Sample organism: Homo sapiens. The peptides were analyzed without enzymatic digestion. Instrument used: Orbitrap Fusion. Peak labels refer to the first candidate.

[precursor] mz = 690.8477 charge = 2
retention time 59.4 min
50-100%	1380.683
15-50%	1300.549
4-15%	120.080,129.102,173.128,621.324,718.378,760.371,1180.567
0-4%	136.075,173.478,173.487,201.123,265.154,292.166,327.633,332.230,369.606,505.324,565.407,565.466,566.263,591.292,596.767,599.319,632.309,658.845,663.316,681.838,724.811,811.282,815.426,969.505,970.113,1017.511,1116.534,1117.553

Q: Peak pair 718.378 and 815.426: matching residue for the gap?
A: The observed gap, 97.048, agrees with the residue mass of proline (P), 97.053.

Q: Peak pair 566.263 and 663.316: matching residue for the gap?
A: Peak-to-peak difference 97.053; matches proline (P), residue mass 97.053.

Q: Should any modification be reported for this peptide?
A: Yes, the peptide bears oxidation on M10.

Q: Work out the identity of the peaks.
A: parent 1380.683, y10 1180.567, y7 760.371, b5 621.324, a2 173.128, immonium F 120.080, b6 718.378, y6 663.316, parent-H2O 2+ 681.838, b10 1116.534, y6-CH4SO 599.319, b9 969.505, y9 1017.511, b11 2+ 632.309, b2 201.123, b7 815.426, immonium Y 136.075, internal PPP 292.166, parent-CH4SO 2+ 658.845, y2 265.154, y5 566.263

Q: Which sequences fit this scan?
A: SIYKEPPPGM(ox)FV
Confidence in the match: secure, 99%

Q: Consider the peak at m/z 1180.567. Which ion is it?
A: m/z 1180.567 is identified as y10, representing the last 10 residues (YKEPPPGMFV), charge 1+.

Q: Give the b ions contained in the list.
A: b2, b5, b6, b7, b9, b10 and b11.

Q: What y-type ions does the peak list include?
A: y2, y5, y6, y7, y9 and y10.